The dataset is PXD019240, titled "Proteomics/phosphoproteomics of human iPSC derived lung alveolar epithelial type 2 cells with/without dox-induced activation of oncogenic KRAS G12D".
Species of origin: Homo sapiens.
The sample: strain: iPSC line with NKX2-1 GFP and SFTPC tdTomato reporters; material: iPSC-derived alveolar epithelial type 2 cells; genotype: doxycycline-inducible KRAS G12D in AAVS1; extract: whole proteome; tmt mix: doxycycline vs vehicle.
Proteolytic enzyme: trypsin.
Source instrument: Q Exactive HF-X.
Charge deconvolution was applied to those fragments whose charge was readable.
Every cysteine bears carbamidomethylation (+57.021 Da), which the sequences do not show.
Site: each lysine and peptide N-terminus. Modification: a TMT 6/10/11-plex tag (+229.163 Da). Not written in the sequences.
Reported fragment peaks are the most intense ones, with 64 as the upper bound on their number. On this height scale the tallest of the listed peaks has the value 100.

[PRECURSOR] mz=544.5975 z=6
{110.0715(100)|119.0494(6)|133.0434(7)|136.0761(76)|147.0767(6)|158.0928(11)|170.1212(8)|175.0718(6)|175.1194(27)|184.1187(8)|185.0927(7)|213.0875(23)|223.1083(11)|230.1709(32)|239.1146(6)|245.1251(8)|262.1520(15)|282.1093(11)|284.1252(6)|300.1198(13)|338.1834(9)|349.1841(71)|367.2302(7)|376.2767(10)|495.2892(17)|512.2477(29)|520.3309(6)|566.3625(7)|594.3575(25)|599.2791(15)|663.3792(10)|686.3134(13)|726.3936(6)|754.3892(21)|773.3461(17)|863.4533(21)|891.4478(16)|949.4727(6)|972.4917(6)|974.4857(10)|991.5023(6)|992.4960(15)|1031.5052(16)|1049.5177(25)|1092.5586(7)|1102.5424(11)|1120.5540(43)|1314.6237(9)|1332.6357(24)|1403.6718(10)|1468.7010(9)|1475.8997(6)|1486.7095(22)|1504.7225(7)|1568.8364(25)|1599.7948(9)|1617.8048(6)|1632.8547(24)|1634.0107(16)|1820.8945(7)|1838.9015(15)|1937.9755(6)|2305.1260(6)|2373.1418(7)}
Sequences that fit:
1. HGAVCHTGAPDATLHTVHPDSVSSSYSSR | secure, 99%
Formula: C134[13C]4H213N42[15N]O47S
Theoretical neutral mass: 3261.5424 Da
Precursor mass error: -0.3 ppm
Residues the ladder does not order: G2-A3, P10-D11, H15-V22
Peak identities:
mz,ion
110.07,imm. H
133.04,imm. C(cam)
136.08,imm. Y
147.08,internal-SS-CO
158.09,y1-NH3
175.07,internal-SS
175.12,y1
184.12,b1++
185.09,internal-PD-CO
213.09,internal-PD
230.17,cleaved tag
239.11,internal-HT
245.13,y2-NH3
262.15,y2
282.11,internal-PDS-H2O
284.13,internal-APD
300.12,internal-PDS
338.18,internal-HTV
349.18,y3
367.23,b1
495.29,b3
512.25,y4
566.36,a4
594.36,b4
599.28,y5
686.31,y6
726.39,a5
754.39,b5
773.35,y7
863.45,a6
891.45,b6
974.49,b7-H2O
992.50,b7
1031.51,b8-H2O
1049.52,b8
1092.56,a9
1102.54,b9-H2O
1120.55,b9
1314.62,b11-H2O
1332.64,b11
1403.67,b12
1486.71,b13-H2O
1504.72,b13
1599.79,b14-H2O
1617.80,b14
2373.14,b21-H2O